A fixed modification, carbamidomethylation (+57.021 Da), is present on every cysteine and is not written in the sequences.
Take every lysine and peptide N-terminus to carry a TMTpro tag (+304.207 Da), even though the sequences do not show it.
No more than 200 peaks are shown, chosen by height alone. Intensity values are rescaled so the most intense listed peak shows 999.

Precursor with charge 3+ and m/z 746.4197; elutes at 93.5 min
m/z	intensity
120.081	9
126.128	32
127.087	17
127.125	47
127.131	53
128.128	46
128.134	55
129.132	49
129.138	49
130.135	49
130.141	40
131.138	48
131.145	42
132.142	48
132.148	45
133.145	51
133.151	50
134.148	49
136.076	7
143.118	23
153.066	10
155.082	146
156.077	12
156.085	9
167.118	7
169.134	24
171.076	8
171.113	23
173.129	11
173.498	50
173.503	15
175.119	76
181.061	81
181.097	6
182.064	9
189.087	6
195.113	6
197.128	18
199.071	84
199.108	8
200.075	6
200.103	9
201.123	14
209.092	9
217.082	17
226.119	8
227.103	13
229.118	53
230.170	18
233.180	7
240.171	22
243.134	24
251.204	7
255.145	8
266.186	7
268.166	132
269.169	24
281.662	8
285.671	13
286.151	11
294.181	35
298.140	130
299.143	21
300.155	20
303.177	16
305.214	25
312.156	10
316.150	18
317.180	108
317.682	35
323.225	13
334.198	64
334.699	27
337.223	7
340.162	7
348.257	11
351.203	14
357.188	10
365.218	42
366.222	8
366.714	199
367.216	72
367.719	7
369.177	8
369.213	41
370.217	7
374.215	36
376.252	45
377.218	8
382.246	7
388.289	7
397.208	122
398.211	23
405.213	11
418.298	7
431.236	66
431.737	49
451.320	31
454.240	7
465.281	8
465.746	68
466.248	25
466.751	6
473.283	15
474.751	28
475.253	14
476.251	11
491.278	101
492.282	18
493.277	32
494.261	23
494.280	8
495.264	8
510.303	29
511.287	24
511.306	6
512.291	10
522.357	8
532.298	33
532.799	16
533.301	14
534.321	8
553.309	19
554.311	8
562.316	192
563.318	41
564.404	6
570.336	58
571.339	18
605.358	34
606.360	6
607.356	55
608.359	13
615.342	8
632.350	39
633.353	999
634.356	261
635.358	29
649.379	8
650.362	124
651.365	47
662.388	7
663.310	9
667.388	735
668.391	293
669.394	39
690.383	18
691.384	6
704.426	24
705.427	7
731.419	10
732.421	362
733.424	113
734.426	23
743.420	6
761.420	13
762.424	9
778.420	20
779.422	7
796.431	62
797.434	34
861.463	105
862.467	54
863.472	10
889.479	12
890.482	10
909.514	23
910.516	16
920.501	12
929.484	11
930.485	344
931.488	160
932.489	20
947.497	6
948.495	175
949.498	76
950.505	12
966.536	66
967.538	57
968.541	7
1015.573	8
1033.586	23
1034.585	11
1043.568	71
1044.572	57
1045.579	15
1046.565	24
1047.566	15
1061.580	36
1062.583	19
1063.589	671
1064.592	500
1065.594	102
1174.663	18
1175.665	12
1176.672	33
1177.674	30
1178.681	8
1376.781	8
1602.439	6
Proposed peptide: ADAAVESLIPGLEPPVAQR
Confidence in the match: 0.99
Modifications: only the fixed ones; Elemental formula: C93[13C]7H166N24[15N]2O31; Theoretical neutral mass: 2236.2388 Da; Precursor error: -0.7 ppm; From protein: AP2-associated protein kinase 1 (Aak1, P0C1X8); Protein positions: 826-844; Taxon: Rattus norvegicus; Stretches of unproven order: none
Peak labels:
633.353 → b4
667.388 → y6
1063.589 → y10
1064.592 → y10 isotope
732.421 → b5
930.485 → b7-H2O
668.391 → y6 isotope
634.356 → b4 isotope
562.316 → b3
948.495 → b7
931.488 → b7-H2O isotope
155.082 → internal-PG
268.166 → internal-IPG
298.140 → internal-VES-H2O
650.362 → y6-NH3
397.208 → internal-PGLE
733.424 → b5 isotope
861.463 → b6
1065.594 → y10 2nd isotope
491.278 → b2
199.071 → internal-ES-H2O
949.498 → b7 isotope
175.119 → y1
1043.568 → b8-H2O
966.536 → y9
334.198 → y6 2+
796.431 → y7
570.336 → y5
967.538 → y9 isotope
1044.572 → b8-H2O isotope
128.134 → reporter ion
862.467 → b6 isotope
229.118 → internal-VE
127.131 → reporter ion
133.145 → reporter ion
133.151 → reporter ion
130.135 → reporter ion
129.132 → reporter ion
134.148 → reporter ion
129.138 → reporter ion
131.138 → reporter ion
132.142 → reporter ion
127.125 → reporter ion
651.365 → y6-NH3 isotope
128.128 → reporter ion
376.252 → b1
132.148 → reporter ion
131.145 → reporter ion
365.218 → internal-PPVA
563.318 → b3 isotope
130.141 → reporter ion
669.394 → y6 2nd isotope
1061.580 → b8
374.215 → y3
294.181 → internal-PPV
797.434 → y7 isotope
605.358 → a4
532.298 → y10 2+
1176.672 → y11
493.277 → internal-PPVAQ
126.128 → reporter ion
1177.674 → y11 isotope
635.358 → b4 2nd isotope
334.699 → y6 2+ isotope
305.214 → tag ion
243.134 → internal-LE
704.426 → a5
169.134 → internal-PV-CO
1046.565 → y10-NH3
269.169 → internal-IPG isotope
171.113 → internal-AV
143.118 → internal-AV-CO
494.261 → internal-PGLEP
398.211 → internal-PGLE isotope
734.426 → b5 2nd isotope
909.514 → y8
1033.586 → a8
299.143 → internal-VES-H2O isotope
300.155 → internal-AVE
932.489 → b7-H2O 2nd isotope
778.420 → y7-H2O
553.309 → y5-NH3
1062.583 → b8 isotope
1174.663 → b9
197.128 → internal-PV
316.150 → internal-VES
492.282 → b2 isotope
571.339 → y5 isotope
217.082 → internal-ES
127.087 → internal-PG-CO
532.799 → y10 2+ isotope
303.177 → y2
910.516 → y8 isotope
1045.579 → b8-H2O 2nd isotope
473.283 → y4
1047.566 → y10-NH3 isotope
201.123 → internal-SL
533.301 → y10 2+ 2nd isotope
285.671 → y5 2+
227.103 → internal-EP
920.501 → a7
950.505 → b7 2nd isotope
1175.665 → b9 isotope
173.129 → internal-SL-CO
1034.585 → a8 isotope
286.151 → y2-NH3
348.257 → a1
863.472 → b6 2nd isotope
357.188 → y3-NH3
209.092 → internal-EP-H2O
156.085 → internal-PG isotope
200.103 → internal-AQ
494.280 → internal-PPVAQ isotope
1376.781 → y13
534.321 → a3
199.108 → internal-EP-CO
554.311 → y5-NH3 isotope
615.342 → b4-H2O
366.222 → internal-PPVA isotope
495.264 → internal-PGLEP isotope
1178.681 → y11 2nd isotope
779.422 → y7-H2O isotope
968.541 → y9 2nd isotope
705.427 → a5 isotope
167.118 → internal-PP-CO
606.360 → a4 isotope
189.087 → internal-ES-CO
200.075 → internal-ES-H2O isotope
195.113 → internal-PP

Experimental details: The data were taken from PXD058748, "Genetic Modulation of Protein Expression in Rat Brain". The sample analysed here came from Rattus norvegicus. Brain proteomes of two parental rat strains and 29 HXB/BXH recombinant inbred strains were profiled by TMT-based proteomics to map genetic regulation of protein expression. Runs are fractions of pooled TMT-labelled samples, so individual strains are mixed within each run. The sample: material: whole brain. Peptides were generated by digestion with trypsin. Which instrument and fragmentation? Orbitrap Fusion and HCD.